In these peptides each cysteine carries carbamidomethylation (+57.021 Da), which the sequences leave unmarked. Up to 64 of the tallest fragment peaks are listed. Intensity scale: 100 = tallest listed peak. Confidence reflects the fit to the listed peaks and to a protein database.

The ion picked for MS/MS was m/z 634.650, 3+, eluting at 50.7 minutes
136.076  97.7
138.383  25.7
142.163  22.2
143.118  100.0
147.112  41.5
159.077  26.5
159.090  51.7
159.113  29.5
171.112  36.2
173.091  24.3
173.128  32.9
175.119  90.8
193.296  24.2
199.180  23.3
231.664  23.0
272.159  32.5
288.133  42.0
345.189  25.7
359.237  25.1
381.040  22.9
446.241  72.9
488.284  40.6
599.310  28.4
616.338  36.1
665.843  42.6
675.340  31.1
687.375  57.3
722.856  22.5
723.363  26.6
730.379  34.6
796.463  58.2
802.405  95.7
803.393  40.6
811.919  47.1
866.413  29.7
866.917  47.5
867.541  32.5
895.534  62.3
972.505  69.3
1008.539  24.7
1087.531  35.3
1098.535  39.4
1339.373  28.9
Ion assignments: 175.119 -> y1+ +R, 359.237 -> y3+ +AL, 488.284 -> y4+ +E, 616.338 -> y5+ +Q, 687.375 -> y6+ +A, 802.405 -> y7+ +D, 972.505 -> y9+ +GI, 1087.531 -> y10+ +D, 722.856 -> y13++ +NDK, 866.413 -> y15++ +TW, 171.112 -> b2+ +GL, 272.159 -> b3+ +T, 599.310 -> y5-NH3+, 143.118 -> a2+, 288.133 -> int. TW, 159.090 -> imm W, 723.363 -> y13++ M+1, 866.917 -> y15++ M+1
First choice: GLTWNDKDGIDAQEALR [firm, 99%]
Theoretical neutral mass: 1900.9279 Da | Share of listed intensity explained: 48% | From protein: Adenylyl cyclase-associated protein (ASPBRDRAFT_41332, A0A1L9UPL0) | Organism: Aspergillus brasiliensis | Observed mass: 1900.928 Da | Stretches of unproven order: G1-L2, N5-K7, G9-I10, A15-L16

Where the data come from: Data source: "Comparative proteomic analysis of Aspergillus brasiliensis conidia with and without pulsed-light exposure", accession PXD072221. Sample from Aspergillus brasiliensis CBS 101740. Sample conditions: strain: CBS 101740; material: conidia; treatment: untreated control; dose: 0 J/cm2. Cleaved with trypsin. Acquisition was done on Q Exactive HF.